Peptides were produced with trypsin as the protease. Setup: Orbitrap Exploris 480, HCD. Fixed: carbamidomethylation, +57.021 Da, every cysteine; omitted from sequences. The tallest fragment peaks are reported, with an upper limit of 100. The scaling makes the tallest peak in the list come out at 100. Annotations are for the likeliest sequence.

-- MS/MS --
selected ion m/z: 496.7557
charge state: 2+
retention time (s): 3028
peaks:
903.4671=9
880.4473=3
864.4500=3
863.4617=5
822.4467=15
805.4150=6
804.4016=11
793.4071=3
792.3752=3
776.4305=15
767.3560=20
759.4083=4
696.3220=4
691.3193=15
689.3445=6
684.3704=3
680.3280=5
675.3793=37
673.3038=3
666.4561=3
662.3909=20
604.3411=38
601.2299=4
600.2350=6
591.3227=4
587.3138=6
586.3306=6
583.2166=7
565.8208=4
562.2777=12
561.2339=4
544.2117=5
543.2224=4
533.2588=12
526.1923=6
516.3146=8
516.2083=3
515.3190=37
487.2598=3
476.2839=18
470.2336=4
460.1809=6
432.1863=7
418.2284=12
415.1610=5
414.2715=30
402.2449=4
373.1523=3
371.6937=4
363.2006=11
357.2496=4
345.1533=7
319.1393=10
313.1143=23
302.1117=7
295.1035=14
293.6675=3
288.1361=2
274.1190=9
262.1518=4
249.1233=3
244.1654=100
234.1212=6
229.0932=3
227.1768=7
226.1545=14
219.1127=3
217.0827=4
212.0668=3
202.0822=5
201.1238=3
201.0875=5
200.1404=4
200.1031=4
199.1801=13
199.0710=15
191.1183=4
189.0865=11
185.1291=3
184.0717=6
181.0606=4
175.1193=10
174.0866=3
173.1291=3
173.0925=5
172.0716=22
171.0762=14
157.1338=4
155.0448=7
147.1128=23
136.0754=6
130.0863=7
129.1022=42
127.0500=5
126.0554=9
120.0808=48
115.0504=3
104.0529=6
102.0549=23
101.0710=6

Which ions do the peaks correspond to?
102.0549 [a1] | 120.0808 [F immonium] | 129.1022 [y1-H2O] | 130.0863 [y1-NH3] | 147.1128 [y1] | 189.0865 [a2] | 199.0710 [b2-H2O] | 217.0827 [b2] | 226.1545 [y2-H2O] | 244.1654 [y2] | 313.1143 [b3-H2O] | 357.2496 [y3] | 414.2715 [y4] | 460.1809 [b4-H2O] | 515.3190 [y5] | 561.2339 [b5-H2O] | 662.3909 [y6] | 759.4083 [y7-NH3] | 776.4305 [y7] | 863.4617 [y8]

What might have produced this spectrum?
#1 ESNFTGLPK: 99%
Apparently also in the isolation window: NNEVKVIECNLR/3 at m/z 496.59, with 175.1193 [y1] | 229.0932 [b2] | 402.2449 [y3] | 562.2777 [y4] | 684.3704 [b6] | 691.3193 [y5] | 804.4016 [y6] | 903.4671 [y7]